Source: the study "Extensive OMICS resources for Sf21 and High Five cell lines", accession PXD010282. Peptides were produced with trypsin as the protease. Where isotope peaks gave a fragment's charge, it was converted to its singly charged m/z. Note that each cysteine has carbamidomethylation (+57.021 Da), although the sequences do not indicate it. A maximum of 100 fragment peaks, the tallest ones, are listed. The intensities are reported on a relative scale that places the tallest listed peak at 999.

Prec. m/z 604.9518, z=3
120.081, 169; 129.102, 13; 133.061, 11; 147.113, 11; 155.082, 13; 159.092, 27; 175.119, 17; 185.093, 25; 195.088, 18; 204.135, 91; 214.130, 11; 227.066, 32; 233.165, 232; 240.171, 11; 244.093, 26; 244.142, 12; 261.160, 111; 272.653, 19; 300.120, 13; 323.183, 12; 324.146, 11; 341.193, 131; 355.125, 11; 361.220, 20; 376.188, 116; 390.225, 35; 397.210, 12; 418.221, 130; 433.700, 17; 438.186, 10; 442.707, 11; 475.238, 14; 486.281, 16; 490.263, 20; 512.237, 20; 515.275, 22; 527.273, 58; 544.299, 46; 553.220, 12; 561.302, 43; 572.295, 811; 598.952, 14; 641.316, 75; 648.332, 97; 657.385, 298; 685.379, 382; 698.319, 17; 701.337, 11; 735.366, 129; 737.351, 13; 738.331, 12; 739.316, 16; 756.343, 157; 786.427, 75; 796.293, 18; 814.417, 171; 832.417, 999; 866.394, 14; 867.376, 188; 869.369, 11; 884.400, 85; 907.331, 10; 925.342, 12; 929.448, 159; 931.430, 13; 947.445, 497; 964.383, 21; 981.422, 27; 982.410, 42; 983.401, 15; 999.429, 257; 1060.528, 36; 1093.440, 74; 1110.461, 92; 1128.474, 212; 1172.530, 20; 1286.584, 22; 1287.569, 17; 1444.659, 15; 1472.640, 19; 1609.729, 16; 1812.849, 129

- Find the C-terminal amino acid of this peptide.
  Lysine, symbol K.

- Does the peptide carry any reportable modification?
  No modifications to list.

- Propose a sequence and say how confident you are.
  1. GRGFPGIEDQDNWHGK [near certain]

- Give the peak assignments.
  y1+ (147.113) | y2+ (204.135) | y3+ (341.193) | y4+ (527.273) | y5+ (641.316) | y6+ (756.343) | y7+ (884.400) | y7++ (442.707) | y8+ (999.429) | y9+ (1128.474) | y12++ (698.319) | b2+ (214.130) | b4+ (418.221) | b5+ (515.275) | b6+ (572.295) | b7+ (685.379) | b8+ (814.417) | b9+ (929.448) | b11+ (1172.530) | b12+ (1286.584) | b14+ (1609.729) | y1-H2O+ (129.102) | y3-H2O+ (323.183) | y6-H2O+ (738.331) | y6-NH3+ (739.316) | y7-H2O+ (866.394) | y7-NH3+ (867.376) | y7-H2O++ (433.700) | y8-H2O+ (981.422) | y8-NH3+ (982.410) | y9-H2O+ (1110.461) | a4+ (390.225) | a6+ (544.299) | a7+ (657.385) | a8+ (786.427) | prec-H2O+++ (598.952) | prec+ (1812.849) | int(PG) (155.082) | int(HG) (195.088) | int(DQ) (244.093) | int(WH) (324.146) | int(PGIE) (397.210) | int(NWH) (438.186) | int(PGIED) (512.237) | int(DNWH) (553.220) | imm. F (120.081) | imm. W (159.092)

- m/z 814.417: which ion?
  m/z 814.417: b8+, the first 8 residues (GRGFPGIE), charge 1+.

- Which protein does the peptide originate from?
  transketolase (LOC113499721, A0A7E5W6G7, Trichoplusia ni), residues 245 to 260.

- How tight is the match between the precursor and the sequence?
  Theoretical m/z 604.9519; mass error -0.2 ppm.

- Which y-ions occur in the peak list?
  y1, y2, y3, y4, y5, y6, y7, y8, y9 and y12.